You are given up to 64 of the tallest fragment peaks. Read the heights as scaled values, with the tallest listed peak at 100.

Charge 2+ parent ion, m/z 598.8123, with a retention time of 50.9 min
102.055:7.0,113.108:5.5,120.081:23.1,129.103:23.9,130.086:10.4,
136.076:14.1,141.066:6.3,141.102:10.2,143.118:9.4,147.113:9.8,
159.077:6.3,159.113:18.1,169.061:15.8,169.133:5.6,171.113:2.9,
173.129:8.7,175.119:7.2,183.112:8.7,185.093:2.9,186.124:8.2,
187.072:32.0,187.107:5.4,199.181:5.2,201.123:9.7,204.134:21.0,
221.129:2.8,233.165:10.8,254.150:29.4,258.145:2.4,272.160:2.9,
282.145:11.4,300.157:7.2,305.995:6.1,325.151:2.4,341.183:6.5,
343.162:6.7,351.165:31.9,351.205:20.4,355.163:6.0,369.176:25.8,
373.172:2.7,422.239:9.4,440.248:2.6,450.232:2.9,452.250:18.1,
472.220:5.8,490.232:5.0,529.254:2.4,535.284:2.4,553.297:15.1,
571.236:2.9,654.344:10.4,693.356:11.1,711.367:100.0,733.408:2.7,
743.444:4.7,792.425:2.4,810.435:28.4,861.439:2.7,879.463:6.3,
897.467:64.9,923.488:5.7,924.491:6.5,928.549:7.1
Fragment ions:
102.055: a1
120.081: imm(F)
129.103: y1-H2O
130.086: y1-NH3
143.118: int GI-CO
147.113: y1
159.077: a2
169.061: b2-H2O
171.113: int GI
173.129: int IS-CO
183.112: int IS-H2O
186.124: y2-H2O
187.072: b2
187.107: y2-NH3
201.123: int IS
204.134: y2
258.145: int GIS
272.160: a3
282.145: b3-H2O
300.157: b3
351.205: y3
369.176: b4-H2O
452.250: y4
535.284: y5-H2O
553.297: y5
654.344: y6
693.356: y7-H2O
711.367: y7
792.425: y8-H2O
810.435: y8
879.463: y9-H2O
897.467: y9
Proposed sequence: EGISVGTTTFGK (confident)
Elemental formula: C52H85N13O19
Calculated monoisotopic mass: 1195.6085 Da
Precursor mass error: +1.3 ppm
Intensity explained: 69%
From protein: Carboxy-terminal protease (CD630_34550, Q180V3)
Order not shown by the fragments: E1-G2

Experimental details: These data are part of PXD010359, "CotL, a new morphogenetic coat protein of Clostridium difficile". organism=Clostridioides difficile 630. The study characterises CotL, a spore coat protein of Clostridioides difficile needed for assembly of the spore coat and exosporium. Shotgun proteomics of purified spores was used to identify spore proteins. Only one run, from strain 630 spores, is deposited here. Recorded for this sample: strain: 630; material: spores; extract: total spore proteins, urea 8 M. For digestion, trypsin was used. Fragmentation was carried out by HCD, with Q Exactive HF as the instrument.